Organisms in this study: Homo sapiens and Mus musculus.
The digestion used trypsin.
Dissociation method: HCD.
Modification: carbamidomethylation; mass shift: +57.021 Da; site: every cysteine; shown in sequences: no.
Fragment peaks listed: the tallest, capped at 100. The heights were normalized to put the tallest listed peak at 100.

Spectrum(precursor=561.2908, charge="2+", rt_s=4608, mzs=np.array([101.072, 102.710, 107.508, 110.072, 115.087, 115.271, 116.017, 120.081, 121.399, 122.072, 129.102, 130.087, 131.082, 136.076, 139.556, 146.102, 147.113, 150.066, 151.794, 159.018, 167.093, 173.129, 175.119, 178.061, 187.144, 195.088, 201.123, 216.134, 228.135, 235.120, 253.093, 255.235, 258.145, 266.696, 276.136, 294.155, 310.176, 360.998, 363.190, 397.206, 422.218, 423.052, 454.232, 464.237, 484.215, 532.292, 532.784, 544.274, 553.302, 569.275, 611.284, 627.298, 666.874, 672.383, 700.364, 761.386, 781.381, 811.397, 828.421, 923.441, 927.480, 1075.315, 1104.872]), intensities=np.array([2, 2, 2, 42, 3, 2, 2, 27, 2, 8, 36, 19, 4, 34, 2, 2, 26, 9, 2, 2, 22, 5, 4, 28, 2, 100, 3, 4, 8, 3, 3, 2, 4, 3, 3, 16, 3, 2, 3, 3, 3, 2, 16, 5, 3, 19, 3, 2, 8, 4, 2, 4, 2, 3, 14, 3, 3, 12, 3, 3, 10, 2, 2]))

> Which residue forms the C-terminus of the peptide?
Lysine, i.e. K.

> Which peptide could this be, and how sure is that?
GHVQFVGSYK (prob. 99%)

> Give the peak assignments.
- Imm-Q, 101.072
- Imm-H, 110.072
- Imm-F, 120.081
- y1-H2O, 129.102
- y1-NH3, 130.087
- Imm-Y, 136.076
- y1, 147.113
- a2, 167.093
- b2, 195.088
- internal VQ, 228.135
- b5-H2O++, 276.136
- b3, 294.155
- y2, 310.176
- b7++, 363.190
- y3, 397.206
- b4, 422.218
- y4, 454.232
- y9++, 532.784
- y5, 553.302
- b5, 569.275
- y6, 700.364
- y7-NH3, 811.397
- y7, 828.421
- y8, 927.480